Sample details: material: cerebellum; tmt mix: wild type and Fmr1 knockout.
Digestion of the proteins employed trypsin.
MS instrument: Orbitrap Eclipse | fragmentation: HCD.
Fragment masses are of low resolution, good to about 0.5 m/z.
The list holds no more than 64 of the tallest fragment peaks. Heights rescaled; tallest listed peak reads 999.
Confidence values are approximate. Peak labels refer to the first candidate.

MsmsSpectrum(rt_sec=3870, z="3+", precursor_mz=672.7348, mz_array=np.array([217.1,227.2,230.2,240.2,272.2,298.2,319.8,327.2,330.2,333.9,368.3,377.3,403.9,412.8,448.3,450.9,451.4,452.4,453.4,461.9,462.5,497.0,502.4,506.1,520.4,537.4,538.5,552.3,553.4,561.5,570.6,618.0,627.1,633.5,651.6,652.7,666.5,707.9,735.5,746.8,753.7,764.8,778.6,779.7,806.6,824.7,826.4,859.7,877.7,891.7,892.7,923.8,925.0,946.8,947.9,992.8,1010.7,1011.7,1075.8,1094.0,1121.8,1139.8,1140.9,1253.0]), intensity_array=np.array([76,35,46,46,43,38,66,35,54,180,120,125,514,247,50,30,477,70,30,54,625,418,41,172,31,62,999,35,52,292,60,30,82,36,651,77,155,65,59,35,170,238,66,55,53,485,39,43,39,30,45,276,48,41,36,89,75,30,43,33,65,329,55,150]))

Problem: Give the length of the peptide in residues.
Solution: Length: 13 residues.

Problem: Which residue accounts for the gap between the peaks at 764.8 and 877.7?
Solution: The spacing comes out at 112.9. That corresponds to leucine or isoleucine (L/I), residue mass 113.1.

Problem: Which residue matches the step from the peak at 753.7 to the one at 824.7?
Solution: Delta = 71.0; match: alanine (A) (residue mass 71.0).

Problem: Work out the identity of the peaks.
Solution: y1 451.4 | y2 538.5 | y3 651.6 | y4 764.8 | y5 877.7 | y7 1094.0 | b2 553.4 | b3 666.5 | b3++ 333.9 | b4 753.7 | b4++ 377.3 | b5 824.7 | b6 923.8 | b6++ 462.5 | b7 1010.7 | b7++ 506.1 | b8 1139.8 | b8++ 570.6 | b9 1253.0 | b9++ 627.1 | y4-H2O 746.8 | b4-H2O 735.5 | b5-H2O 806.6 | b7-H2O 992.8 | b7-H2O++ 497.0 | b8-H2O 1121.8 | b8-H2O++ 561.5 | y3 M+1 652.7 | b7 M+1 1011.7 | b8 M+1 1140.9

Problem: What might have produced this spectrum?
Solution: [+304.2071]-M[+15.9949]TLSAVSELILSK[+304.2071]
Confidence: firm

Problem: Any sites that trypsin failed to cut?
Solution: Missed sites: 0.

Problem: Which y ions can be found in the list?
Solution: y1, y2, y3, y4, y5 and y7.

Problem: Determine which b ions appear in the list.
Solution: b2, b3, b4, b5, b6, b7, b8 and b9.

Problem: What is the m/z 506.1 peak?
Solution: The peak at m/z 506.1 is assigned to b7++, which represents the first 7 residues (MTLSAVS), charge 2+.